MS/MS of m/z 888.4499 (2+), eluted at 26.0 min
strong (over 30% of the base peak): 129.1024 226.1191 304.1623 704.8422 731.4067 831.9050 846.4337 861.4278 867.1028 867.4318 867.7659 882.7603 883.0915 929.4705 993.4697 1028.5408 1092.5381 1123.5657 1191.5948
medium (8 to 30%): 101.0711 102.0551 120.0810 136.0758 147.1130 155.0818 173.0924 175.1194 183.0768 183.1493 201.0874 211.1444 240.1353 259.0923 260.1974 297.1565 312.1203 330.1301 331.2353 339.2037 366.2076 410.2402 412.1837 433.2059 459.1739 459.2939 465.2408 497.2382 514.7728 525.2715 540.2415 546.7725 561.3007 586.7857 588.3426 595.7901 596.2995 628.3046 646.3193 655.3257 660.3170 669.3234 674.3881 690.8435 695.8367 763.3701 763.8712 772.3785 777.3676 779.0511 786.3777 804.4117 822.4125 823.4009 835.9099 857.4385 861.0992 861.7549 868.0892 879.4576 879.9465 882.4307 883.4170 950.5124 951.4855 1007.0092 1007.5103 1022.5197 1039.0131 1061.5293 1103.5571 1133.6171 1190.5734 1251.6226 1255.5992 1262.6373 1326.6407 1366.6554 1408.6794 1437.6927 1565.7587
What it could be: {"IPQADGATAFSEEQALK": "99%"}
PTMs: none; Formula: C77H122N20O28; Calculated monoisotopic mass: 1774.8737 Da; Mass error: +6.5 ppm; Backbone bonds with an ion: 14 of 16; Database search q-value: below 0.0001; Source protein: Carbamoyl phosphate synthase large chain (carB, Q6LYH8); Taxon: Methanococcus maripaludis
Peak labels: 831.9050 y16++; 129.1024 y1-H2O+; 1123.5657 y10+; 1437.6927 y14+; 951.4855 y8+; 1251.6226 y12+; 823.4009 y16-NH3++; 120.0810 imm F; 1366.6554 y13+; 804.4117 y7+; 1022.5197 y9+; 102.0551 imm E; 101.0711 imm Q; 525.2715 b5+; 147.1130 y1+; 183.1493 a2+; 211.1444 b2+; 339.2037 b3+; 260.1974 y2+; 410.2402 b4+; 459.2939 y4+; 1565.7587 y15+; 331.2353 y3+; 588.3426 y5+

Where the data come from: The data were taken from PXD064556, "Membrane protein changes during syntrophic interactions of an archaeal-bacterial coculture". The study covers Nitratidesulfovibrio vulgaris str. Hildenborough and Methanococcus maripaludis S2. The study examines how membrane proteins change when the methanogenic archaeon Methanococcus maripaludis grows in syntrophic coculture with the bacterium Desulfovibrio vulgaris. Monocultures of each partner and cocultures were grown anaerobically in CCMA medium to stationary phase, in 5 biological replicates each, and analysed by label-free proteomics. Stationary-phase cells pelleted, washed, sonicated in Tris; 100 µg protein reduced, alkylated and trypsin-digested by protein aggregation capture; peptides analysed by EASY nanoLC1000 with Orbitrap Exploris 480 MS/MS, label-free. Experimental condition: treatment: monoculture; material: whole cells; medium: CCMA medium, anaerobic, 37 °C; time: stationary phase. Enzyme used for proteolysis: trypsin. The measurements used Orbitrap Exploris 480 as the mass spectrometer and HCD for fragmentation.